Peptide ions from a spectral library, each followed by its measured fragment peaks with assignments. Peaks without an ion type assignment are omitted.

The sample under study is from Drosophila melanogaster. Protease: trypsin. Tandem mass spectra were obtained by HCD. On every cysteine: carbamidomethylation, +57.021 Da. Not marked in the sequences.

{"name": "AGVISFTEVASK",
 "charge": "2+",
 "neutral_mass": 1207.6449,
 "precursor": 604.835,
 "mz_values": [120.08,129.07,129.10,130.09,147.11,157.10,173.13,183.11,200.14,201.12,228.14,234.15,235.11,305.18,404.25,465.20,533.30,634.34,781.41,850.43,868.45,981.53],
 "intensity_values": [184,81,200,98,160,60,70,148,84,82,715,113,59,188,128,71,81,226,301,84,999,381],
 "annotation": ["imm(F)","b2","y1-H2O","y1-NH3","y1","int(GV)","int(IS-CO)","int(IS-H2O)","a3","int(IS)","b3","y2","int(SF)","y3","y4","int(SFTE)","y5","y6","y7","y8-H2O","y8","y9"]}
Estimated confidence: 0.99

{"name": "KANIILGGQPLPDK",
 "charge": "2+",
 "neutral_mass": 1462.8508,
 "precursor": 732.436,
 "mz_values": [129.10,130.09,147.11,200.14,213.09,228.14,262.14,297.16,341.18,359.19,399.27,427.27,512.36,540.35,569.33,653.44,811.44,895.54,924.52,1037.61,1105.68],
 "intensity_values": [510,100,229,147,103,338,106,121,152,999,212,182,131,195,344,178,345,245,374,314,223],
 "annotation": ["y1-H2O","y1-NH3","y1","b2","int(PD)","int(NI)","y2","b3-NH3","y3-H2O","y3","a4","b4","a5","b5","y5","b6","y8","b9","y9","y10","b11"]}
Estimated confidence: 0.99